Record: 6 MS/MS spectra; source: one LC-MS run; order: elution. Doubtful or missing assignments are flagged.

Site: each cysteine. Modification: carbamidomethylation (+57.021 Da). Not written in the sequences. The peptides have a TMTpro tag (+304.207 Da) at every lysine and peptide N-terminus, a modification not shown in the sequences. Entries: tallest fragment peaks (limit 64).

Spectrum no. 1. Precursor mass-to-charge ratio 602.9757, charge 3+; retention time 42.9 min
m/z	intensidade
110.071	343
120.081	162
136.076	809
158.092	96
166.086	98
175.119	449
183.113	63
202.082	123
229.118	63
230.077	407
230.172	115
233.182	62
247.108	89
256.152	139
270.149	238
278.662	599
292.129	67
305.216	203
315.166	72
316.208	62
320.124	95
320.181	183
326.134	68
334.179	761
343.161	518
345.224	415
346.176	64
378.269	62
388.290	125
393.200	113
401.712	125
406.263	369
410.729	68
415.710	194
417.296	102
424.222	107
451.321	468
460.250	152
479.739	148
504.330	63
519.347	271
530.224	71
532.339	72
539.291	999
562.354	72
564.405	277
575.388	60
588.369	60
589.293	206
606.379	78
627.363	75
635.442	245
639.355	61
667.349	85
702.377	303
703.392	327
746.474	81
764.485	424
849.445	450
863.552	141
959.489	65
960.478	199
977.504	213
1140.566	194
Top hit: D[Dehydrated]HQYQFLEDAVR, probable, 90%
Molecular formula: C75[13C]7H120N20[15N]2O24
Mass error: +1.7 ppm
Share of listed intensity explained: 50%
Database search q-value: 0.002
From protein: Transcription intermediary factor 1-beta (TRIM28, Q13263)
Protein positions: 239-250
Observed mass: 1805.905 Da
Order not shown by the fragments: D1-H2, A10-V11
Assigned peaks:
y1	175.119
y3	345.224
y4	460.250
y5	589.293
y6	702.377
y7	849.445
y8	977.504
y9	1140.566
b2	539.291
b2²⁺	270.149
b3	667.349
b3²⁺	334.179
b4²⁺	415.710
b5²⁺	479.739
y1-NH3	158.092
y8-H2O	959.489
y8-NH3	960.478
a3	639.355
int QY	292.129
imm(H)	110.071
imm(F)	120.081
imm(Y)	136.076
tag ion	305.216

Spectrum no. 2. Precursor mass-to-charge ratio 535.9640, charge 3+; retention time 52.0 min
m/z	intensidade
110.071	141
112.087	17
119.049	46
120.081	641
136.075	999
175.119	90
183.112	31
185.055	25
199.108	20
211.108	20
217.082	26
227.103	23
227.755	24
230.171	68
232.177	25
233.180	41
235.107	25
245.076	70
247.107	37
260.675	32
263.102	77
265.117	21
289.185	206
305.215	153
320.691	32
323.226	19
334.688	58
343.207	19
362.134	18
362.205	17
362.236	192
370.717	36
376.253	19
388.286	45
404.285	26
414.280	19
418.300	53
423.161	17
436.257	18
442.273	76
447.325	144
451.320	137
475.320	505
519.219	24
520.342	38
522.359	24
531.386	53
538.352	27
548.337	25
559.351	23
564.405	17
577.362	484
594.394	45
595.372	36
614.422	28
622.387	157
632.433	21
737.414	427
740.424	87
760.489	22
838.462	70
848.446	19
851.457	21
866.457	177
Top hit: not identified
Observed mass: 1604.870 Da

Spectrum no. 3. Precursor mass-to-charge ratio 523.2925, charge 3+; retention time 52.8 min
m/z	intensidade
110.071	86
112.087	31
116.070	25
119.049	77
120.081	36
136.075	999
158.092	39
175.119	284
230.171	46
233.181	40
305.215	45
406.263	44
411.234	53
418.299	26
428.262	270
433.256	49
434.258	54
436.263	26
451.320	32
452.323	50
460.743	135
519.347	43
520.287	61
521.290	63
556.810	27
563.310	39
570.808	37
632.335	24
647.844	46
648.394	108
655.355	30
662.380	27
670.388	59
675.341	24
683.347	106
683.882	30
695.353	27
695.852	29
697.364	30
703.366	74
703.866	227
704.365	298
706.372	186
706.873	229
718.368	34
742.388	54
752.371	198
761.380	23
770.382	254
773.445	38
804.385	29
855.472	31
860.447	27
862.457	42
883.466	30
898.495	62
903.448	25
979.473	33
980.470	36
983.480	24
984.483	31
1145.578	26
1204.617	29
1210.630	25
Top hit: TLEVEIEPGVR + a sodium ion in place of a proton (+21.982 Da) (site open), probable, 90%
From protein: DnaJ homolog subfamily B member 11 (DNAJB11, Q9UBS4)
Protein positions: 207-217
Observed mass: 1566.856 Da
Assigned peaks:
y1	175.119
y4	428.262
y6	670.388
y8²⁺	460.743
b1	406.263
b2	519.347
b3	648.394
b5	898.495
y1-NH3	158.092
y4-NH3	411.234
y7-NH3	804.385
y8-NH3	903.448
y10-NH3	1145.578
imm(R-NH3)	112.087
tag ion	305.215

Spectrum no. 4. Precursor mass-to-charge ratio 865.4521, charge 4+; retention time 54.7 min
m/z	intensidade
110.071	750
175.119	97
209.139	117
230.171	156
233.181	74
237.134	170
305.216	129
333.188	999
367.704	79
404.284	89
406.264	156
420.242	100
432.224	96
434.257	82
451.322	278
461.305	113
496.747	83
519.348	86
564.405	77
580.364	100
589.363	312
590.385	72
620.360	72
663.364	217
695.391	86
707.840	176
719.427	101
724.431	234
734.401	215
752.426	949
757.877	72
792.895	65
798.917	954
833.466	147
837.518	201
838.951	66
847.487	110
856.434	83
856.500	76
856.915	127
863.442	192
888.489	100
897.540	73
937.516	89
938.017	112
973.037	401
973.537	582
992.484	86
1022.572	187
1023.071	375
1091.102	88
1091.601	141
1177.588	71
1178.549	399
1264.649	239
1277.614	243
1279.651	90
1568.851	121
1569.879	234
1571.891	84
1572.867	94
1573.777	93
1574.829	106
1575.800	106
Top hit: EASAAEEADVHVAVVVRPGN[Deamidated]AGLTDDEK, probable, 85%
Molecular formula: C135[13C]14H242N36[15N]4O53
Mass error: -0.8 ppm
Share of listed intensity explained: 36%
From protein: Enolase-phosphatase E1 (ENOPH1, Q9UHY7)
Protein positions: 216-243
Observed mass: 3457.779 Da
Order not shown by the fragments: A2-A4, A8-D9, V16-D25
Assigned peaks:
y1	451.322
y2	580.364
y3	695.391
y13²⁺	838.951
y14²⁺	888.489
y15²⁺	938.017
y16²⁺	973.537
y17²⁺	1023.071
y18²⁺	1091.601
b1	434.257
b4	663.364
b5	734.401
b6	863.442
b7	992.484
b9	1178.549
b10	1277.614
b11²⁺	707.840
b13²⁺	792.895
a1	406.264
imm(H)	110.071
tag ion	305.216

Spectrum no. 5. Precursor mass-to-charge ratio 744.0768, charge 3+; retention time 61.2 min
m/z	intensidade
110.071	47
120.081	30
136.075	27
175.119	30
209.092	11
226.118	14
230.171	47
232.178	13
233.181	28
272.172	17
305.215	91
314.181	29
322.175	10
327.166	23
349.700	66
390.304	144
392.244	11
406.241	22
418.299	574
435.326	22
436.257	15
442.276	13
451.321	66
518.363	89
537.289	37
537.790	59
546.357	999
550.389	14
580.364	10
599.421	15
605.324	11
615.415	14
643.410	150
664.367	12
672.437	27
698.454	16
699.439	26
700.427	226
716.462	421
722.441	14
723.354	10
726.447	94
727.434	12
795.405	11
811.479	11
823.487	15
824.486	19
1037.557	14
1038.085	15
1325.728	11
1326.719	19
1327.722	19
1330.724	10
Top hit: HANALFDYAVTGDVK selected as M+1, probable, 90%
Molecular formula: C89[13C]14H159N21[15N]4O29
Share of listed intensity explained: 15%
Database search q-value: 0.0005
From protein: Nuclear factor NF-kappa-B p105 subunit (NFKB1, P19838)
Protein positions: 512-526
Observed mass: 2229.209 Da (M+1 peak)
Order not shown by the fragments: A2-N3, F6-D7, Y8-V10, G12-D13
Assigned peaks:
y1	451.321
y2	550.389
y4	722.441
y5	823.487
b1	442.276
b3²⁺	314.181
b4²⁺	349.700
b5	811.479
b5²⁺	406.241
b7²⁺	537.289
imm(H)	110.071
imm(F)	120.081
imm(Y)	136.075
tag ion	305.215
b7²⁺ 13C	537.790
y5 13C	824.486

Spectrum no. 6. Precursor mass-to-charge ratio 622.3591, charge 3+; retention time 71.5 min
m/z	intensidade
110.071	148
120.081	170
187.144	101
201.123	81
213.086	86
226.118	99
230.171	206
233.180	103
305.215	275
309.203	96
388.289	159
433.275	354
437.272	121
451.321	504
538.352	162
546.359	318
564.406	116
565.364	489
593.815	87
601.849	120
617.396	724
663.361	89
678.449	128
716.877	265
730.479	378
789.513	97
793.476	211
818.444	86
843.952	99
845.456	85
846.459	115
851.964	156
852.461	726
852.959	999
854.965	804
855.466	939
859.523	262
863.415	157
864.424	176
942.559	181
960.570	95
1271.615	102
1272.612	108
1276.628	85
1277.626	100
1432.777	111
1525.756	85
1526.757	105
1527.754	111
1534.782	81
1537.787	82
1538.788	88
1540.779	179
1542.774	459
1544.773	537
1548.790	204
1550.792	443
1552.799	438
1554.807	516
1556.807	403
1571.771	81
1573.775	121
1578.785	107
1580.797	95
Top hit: not identified
Observed mass: 1864.055 Da

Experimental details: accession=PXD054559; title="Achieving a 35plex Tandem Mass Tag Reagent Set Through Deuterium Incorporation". The sample was obtained from Homo sapiens. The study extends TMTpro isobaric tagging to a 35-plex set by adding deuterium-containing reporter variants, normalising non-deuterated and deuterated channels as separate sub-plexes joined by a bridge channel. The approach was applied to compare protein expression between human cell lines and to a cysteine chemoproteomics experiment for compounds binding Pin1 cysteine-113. Recorded for this sample: material: cells. Proteins were cut into peptides with trypsin. Fragmentation was carried out by HCD.